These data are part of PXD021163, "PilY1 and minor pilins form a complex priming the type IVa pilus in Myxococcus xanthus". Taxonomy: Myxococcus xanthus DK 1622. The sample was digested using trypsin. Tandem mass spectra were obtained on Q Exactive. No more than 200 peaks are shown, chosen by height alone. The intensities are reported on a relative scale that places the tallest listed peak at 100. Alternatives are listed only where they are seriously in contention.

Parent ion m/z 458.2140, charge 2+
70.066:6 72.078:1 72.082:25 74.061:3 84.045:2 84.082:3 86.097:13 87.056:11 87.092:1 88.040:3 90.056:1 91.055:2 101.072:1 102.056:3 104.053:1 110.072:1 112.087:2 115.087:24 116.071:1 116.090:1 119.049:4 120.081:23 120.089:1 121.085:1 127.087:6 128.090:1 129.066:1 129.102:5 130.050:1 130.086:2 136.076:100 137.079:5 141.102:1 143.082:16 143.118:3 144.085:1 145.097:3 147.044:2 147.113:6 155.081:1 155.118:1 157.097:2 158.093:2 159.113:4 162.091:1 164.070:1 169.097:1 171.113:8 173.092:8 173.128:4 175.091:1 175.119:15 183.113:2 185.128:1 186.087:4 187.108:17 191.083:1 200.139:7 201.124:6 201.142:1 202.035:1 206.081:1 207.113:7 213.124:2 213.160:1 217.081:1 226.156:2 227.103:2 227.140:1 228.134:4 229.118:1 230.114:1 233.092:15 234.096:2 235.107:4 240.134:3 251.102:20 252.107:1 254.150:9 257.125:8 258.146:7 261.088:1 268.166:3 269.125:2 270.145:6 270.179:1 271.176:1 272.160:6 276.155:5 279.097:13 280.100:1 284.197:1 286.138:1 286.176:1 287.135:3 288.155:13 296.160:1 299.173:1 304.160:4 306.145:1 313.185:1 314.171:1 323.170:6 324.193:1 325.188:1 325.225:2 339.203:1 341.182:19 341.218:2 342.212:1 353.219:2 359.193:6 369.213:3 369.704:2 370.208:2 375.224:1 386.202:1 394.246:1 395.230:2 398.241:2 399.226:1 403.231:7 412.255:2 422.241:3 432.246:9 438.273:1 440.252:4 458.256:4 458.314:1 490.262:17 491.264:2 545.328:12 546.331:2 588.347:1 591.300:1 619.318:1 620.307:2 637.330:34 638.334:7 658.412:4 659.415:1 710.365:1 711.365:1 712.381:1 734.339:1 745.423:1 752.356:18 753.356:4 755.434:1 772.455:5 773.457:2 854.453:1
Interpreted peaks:
- y1, 175.119
- y2, 304.160
- y3, 403.231
- y4, 490.262
- y5, 637.330
- y6, 752.356
- b2, 279.097
- y1-NH3, 158.093
- y2-NH3, 287.135
- y3-NH3, 386.202
- y5-H2O, 619.318
- y5-NH3, 620.307
- y6-H2O, 734.339
- b2-H2O, 261.088
- a2, 251.102
- int(SV-CO), 159.113
- int(SV-H2O), 169.097
- int(SV), 187.108
- int(VE-CO), 201.124
- int(FS-CO), 207.113
- int(VE), 229.118
- int(FS), 235.107
- immonium V, 72.082
- immonium E-H2O, 84.045
- immonium D, 88.040
- immonium E, 102.056
- immonium R-NH3, 112.087
- immonium F, 120.081
- immonium Y, 136.076
- immonium F isotope, 121.085
- immonium Y isotope, 137.079
- a2 isotope, 252.107
- b2 isotope, 280.100
- y4 isotope, 491.264
- y5 isotope, 638.334
- y6 isotope, 753.356
First choice: YDFSVER, high
Modifications: none
Calculated monoisotopic mass: 914.4134 Da
Bonds covered: 6 of 6
Source protein: Lipoprotein (MXAN_5587, Q1D0U7)
Residues: 200-206
Protein's organism: Myxococcus xanthus
Measured neutral mass: 914.413 Da
Stretches of unproven order: none